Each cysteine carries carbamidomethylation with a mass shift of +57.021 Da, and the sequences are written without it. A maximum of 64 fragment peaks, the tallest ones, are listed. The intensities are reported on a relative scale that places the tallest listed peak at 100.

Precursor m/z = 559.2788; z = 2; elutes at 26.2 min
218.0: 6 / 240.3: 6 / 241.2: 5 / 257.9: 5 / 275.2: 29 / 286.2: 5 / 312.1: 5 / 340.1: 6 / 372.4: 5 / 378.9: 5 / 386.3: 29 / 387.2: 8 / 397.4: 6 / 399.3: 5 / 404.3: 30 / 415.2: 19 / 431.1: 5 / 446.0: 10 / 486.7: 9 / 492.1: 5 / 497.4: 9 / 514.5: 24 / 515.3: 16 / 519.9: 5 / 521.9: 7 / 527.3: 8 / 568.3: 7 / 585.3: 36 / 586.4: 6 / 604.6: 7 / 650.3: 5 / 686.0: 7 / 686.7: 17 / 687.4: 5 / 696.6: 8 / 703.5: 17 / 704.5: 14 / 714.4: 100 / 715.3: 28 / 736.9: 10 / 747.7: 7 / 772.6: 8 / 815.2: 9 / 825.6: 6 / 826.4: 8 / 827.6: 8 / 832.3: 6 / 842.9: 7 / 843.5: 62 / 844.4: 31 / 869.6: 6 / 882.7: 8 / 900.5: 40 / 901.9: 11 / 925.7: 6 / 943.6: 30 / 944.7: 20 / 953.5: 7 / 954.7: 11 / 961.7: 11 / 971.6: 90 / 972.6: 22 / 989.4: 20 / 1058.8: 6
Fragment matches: 275.2 y3 +GAK, 404.3 y4 +E, 703.5 y7 +VAE, 286.2 b2 +RE, 415.2 b3 +E, 514.5 b4 +V, 585.3 b5 +A, 714.4 b6 +E, 843.5 b7 +E, 900.5 b8 +G, 971.6 b9 +A, 386.3 y4-H2O, 397.4 b3-H2O, 497.4 b4-NH3, 568.3 b5-NH3, 825.6 b7-H2O, 826.4 b7-NH3, 953.5 b9-H2O, 943.6 y9-H2O or a9, 715.3 b6 isotope, 844.4 b7 isotope, 972.6 b9 isotope
First choice: REEVAEEGAK - 0.99
Calculated mass: 1116.5411 Da
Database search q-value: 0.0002
Protein's organism: Bos taurus
Precursor neutral mass: 1116.543 Da
Order taken from the database: R1-E2

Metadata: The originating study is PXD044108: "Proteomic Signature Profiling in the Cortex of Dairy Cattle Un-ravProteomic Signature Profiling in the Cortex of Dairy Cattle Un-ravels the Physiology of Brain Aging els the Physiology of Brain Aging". Taxon: Bos taurus. Recorded for this sample: material: brain cortex; health: healthy; treatment: aged (16-24 years). Cleaved with trypsin. Setup: LTQ Orbitrap, CID. MS2 resolution: low (0.5 m/z tolerance).